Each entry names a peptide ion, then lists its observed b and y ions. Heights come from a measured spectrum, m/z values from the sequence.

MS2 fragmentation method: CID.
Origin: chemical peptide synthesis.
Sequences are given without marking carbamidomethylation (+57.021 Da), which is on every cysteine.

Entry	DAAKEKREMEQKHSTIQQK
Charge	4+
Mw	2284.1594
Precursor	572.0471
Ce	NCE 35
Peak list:
	187.0713 <2> b_2
	193.6053 <1> b_4(2+)
	202.1186 <1> y_3(2+)
	215.1185 <1> b_6(3+)
	258.1085 <2> b_3
	258.1266 <2> b_5(2+)
	267.1522 <1> b_7(3+)
	275.1714 <1> y_2
	281.1557 <1> y_7(3+)
	309.1845 <1> y_5(2+)
	310.1664 <1> b_8(3+)
	322.1741 <1> b_6(2+)
	323.8541 <1> y_8(3+)
	353.8466 <1> b_9(3+)
	366.5403 <1> y_9(3+)
	386.2034 <2> b_4
	400.2247 <1> b_7(2+)
	403.2299 <3> y_3
	409.5544 <1> y_10(3+)
	421.2299 <9> y_7(2+)
	439.5470 <2> b_11(3+)
	453.2346 <1> y_11(3+)
	482.2453 <4> b_12(3+)
	485.2774 <2> y_8(2+)
	496.2488 <2> y_12(3+)
	515.2460 <11> b_5
	516.3140 <17> y_4
	527.9316 <10> b_13(3+)
	530.2662 <5> b_9(2+)
	548.2825 <17> y_13(3+)
	590.6248 <14> b_15(3+)
	594.7875 <5> b_10(2+)
	617.3617 <7> y_5
	628.3195 <14> b_16(3+)
	633.9950 <23> y_15(3+)
	643.3409 <6> b_6
	658.8168 <7> b_11(2+)
	671.0057 <20> b_17(3+)
	676.6934 <100> y_16(3+)
	679.3483 <8> y_11(2+)
	704.3937 <11> y_6
	713.6919 <35> b_18(3+)
	722.8643 <8> b_12(2+)
	743.8696 <5> y_12(2+)
	791.3937 <1> b_13(2+)
	799.4421 <1> b_7
	821.9201 <4> y_13(2+)
	834.9097 <1> b_14(2+)
	841.4526 <3> y_7
	885.4336 <2> b_15(2+)
	928.4847 <1> b_8
	941.9756 <1> b_16(2+)
	969.5476 <1> y_8
	1006.0049 <1> b_17(2+)
	1014.5364 <1> y_16(2+)
	1059.5251 <1> b_9
	1070.0342 <1> b_18(2+)
	1085.5735 <1> y_18(2+)
	1097.6062 <1> y_9
	1188.5677 <1> b_10
	1316.6263 <1> b_11
	1444.7213 <1> b_12

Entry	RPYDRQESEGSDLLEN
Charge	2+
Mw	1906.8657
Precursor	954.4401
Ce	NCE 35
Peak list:
	375.1874 <1> y_3
	417.2245 <1> b_3
	488.2715 <1> y_4
	516.7465 <1> b_8(2+)
	532.2514 <24> b_4
	581.2678 <8> b_9(2+)
	603.2985 <1> y_5
	609.7785 <1> b_10(2+)
	653.2946 <3> b_11(2+)
	688.3525 <2> b_5
	690.3304 <1> y_6
	710.8080 <100> b_12(2+)
	746.3315 <1> y_13(2+)
	747.3519 <1> y_7
	767.3500 <6> b_13(2+)
	816.4111 <3> b_6
	823.8921 <8> b_14(2+)
	827.8632 <1> y_14(2+)
	876.3896 <1> y_15(2+)
	876.3945 <1> y_8
	888.4134 <44> b_15(2+)
	963.4266 <1> y_9
	1032.4857 <1> b_8
	1161.5283 <4> b_9
	1218.5498 <1> b_10
	1220.5277 <1> y_11
	1305.5818 <1> b_11
	1376.6288 <17> y_12
	1420.6088 <1> b_12
	1491.6558 <2> y_13
	1533.6929 <1> b_13
	1654.7191 <4> y_14
	1751.7719 <1> y_15

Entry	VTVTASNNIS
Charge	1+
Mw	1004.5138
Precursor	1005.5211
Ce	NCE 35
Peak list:
	300.1918 <1> b_3
	333.1768 <1> y_3
	401.2395 <1> b_4
	447.2198 <1> y_4
	472.2766 <3> b_5
	534.2518 <5> y_5
	559.3086 <1> b_6
	605.2889 <9> y_6
	673.3515 <4> b_7
	706.3366 <15> y_7
	787.3945 <19> b_8
	805.4050 <6> y_8
	900.4785 <100> b_9
	906.4527 <1> y_9

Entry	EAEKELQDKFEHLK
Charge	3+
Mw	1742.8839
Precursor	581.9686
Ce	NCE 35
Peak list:
	199.1315 <3> y_3(2+)
	201.0870 <3> b_2
	260.1969 <19> y_2
	294.1372 <1> b_5(2+)
	330.1296 <2> b_3
	337.1870 <20> y_5(2+)
	397.2558 <24> y_3
	401.2345 <77> y_6(2+)
	458.2245 <3> b_4
	458.7480 <22> y_7(2+)
	522.7773 <12> y_8(2+)
	526.2984 <21> y_4
	536.2695 <3> b_9(2+)
	579.3193 <1> y_9(2+)
	587.2672 <6> b_5
	609.8037 <4> b_10(2+)
	643.8406 <39> y_10(2+)
	673.3668 <100> y_5
	674.3250 <38> b_11(2+)
	700.3512 <5> b_6
	707.8881 <38> y_11(2+)
	742.8544 <26> b_12(2+)
	772.4094 <58> y_12(2+)
	799.3965 <93> b_13(2+)
	801.4617 <17> y_6
	828.4098 <5> b_7
	916.4887 <27> y_7
	943.4367 <14> b_8
	1044.5472 <1> y_8
	1071.5317 <1> b_9
	1157.6313 <1> y_9
	1218.6001 <1> b_10
	1286.6740 <1> y_10
	1347.6427 <1> b_11

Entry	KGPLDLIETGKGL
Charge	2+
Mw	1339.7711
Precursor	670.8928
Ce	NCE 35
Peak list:
	189.1234 <1> y_2
	283.1765 <1> b_3
	317.2183 <11> y_3
	359.2107 <1> y_7(2+)
	369.2314 <1> b_7(2+)
	374.2398 <11> y_4
	396.2605 <9> b_4
	473.2662 <3> y_9(2+)
	475.2875 <41> y_5
	484.2766 <3> b_9(2+)
	511.2875 <36> b_5
	576.8348 <33> b_11(2+)
	578.3346 <15> y_11(2+)
	604.3301 <34> y_6
	605.3455 <55> b_12(2+)
	606.8453 <15> y_12(2+)
	624.3715 <20> b_6
	717.4141 <19> y_7
	737.4556 <58> b_7
	830.4982 <35> y_8
	866.4982 <91> b_8
	945.5251 <16> y_9
	967.5459 <72> b_9
	1024.5674 <100> b_10
	1058.6093 <3> y_10
	1152.6624 <13> b_11
	1155.6620 <9> y_11
	1209.6837 <1> b_12
	1212.6835 <34> y_12

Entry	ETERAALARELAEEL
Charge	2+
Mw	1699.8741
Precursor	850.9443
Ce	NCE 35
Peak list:
	261.1445 <1> y_2
	360.1401 <1> b_3
	386.2034 <1> b_7(2+)
	390.1871 <1> y_3
	430.2296 <1> y_7(2+)
	461.2242 <1> y_4
	499.7725 <6> b_9(2+)
	516.2413 <4> b_4
	522.2902 <1> y_9(2+)
	564.2938 <7> b_10(2+)
	574.3083 <1> y_5
	587.2784 <4> b_5
	593.3273 <1> y_11(2+)
	620.8359 <4> b_11(2+)
	656.3544 <7> b_12(2+)
	658.3155 <3> b_6
	671.3779 <46> y_12(2+)
	703.3509 <2> y_6
	720.8757 <47> b_13(2+)
	735.8992 <2> y_13(2+)
	771.3995 <15> b_7
	785.3970 <73> b_14(2+)
	786.4230 <55> y_14(2+)
	842.4366 <100> b_8
	859.4520 <4> y_7
	930.4891 <7> y_8
	998.5378 <2> b_9
	1043.5731 <5> y_9
	1114.6102 <8> y_10
	1127.5803 <1> b_10
	1185.6473 <13> y_11
	1240.6644 <1> b_11
	1311.7015 <1> b_12
	1440.7441 <1> b_13

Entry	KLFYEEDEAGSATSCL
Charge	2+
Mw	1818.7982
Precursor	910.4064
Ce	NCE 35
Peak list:
	292.1326 <22> y_2
	379.1646 <21> y_3
	389.2547 <8> b_3
	480.2122 <23> y_4
	527.7401 <1> b_8(2+)
	551.2494 <20> y_5
	552.3181 <18> b_4
	563.2586 <1> b_9(2+)
	635.2853 <4> b_11(2+)
	638.2814 <11> y_6
	670.8039 <4> b_12(2+)
	681.3607 <20> b_5
	695.3029 <46> y_7
	721.3277 <17> b_13(2+)
	764.8438 <12> b_14(2+)
	766.3400 <44> y_8
	810.4033 <24> b_6
	844.8591 <33> b_15(2+)
	895.3826 <12> y_9
	925.4302 <22> b_7
	1010.4095 <15> y_10
	1054.4728 <59> b_8
	1125.5099 <100> b_9
	1139.4521 <16> y_11
	1182.5314 <30> b_10
	1268.4948 <15> y_12
	1269.5634 <62> b_11
	1340.6005 <73> b_12
	1431.5580 <16> y_13
	1441.6482 <63> b_13
	1528.6802 <45> b_14
	1578.6265 <8> y_14
	1688.7108 <1> b_15
	1691.7104 <1> y_15

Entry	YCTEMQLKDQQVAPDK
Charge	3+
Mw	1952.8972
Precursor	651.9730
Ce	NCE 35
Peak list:
	262.1397 <1> y_2
	265.1526 <1> y_5(2+)
	324.1013 <8> b_2
	329.1819 <1> y_6(2+)
	359.1925 <5> y_3
	393.2112 <1> y_7(2+)
	425.1489 <1> b_3
	430.2296 <4> y_4
	450.7247 <1> y_8(2+)
	514.7722 <4> y_9(2+)
	529.2980 <3> y_5
	554.1915 <1> b_4
	571.3142 <4> y_10(2+)
	585.2519 <2> b_9(2+)
	635.3435 <5> y_11(2+)
	657.3566 <1> y_6
	685.2320 <1> b_5
	700.8638 <12> y_12(2+)
	713.3105 <2> b_11(2+)
	762.8447 <2> b_12(2+)
	765.3851 <12> y_13(2+)
	785.4152 <2> y_7
	798.3633 <3> b_13(2+)
	813.2906 <1> b_6
	815.9089 <100> y_14(2+)
	895.9242 <14> y_15(2+)
	900.4421 <3> y_8
	904.4031 <1> b_15(2+)
	926.3746 <2> b_7
	1028.5371 <1> y_9
	1054.4696 <1> b_8
	1141.6212 <1> y_10
	1169.4966 <1> b_9
	1269.6797 <1> y_11
	1297.5552 <1> b_10
	1400.7202 <1> y_12
	1425.6138 <1> b_11
	1524.6821 <1> b_12
	1595.7192 <1> b_13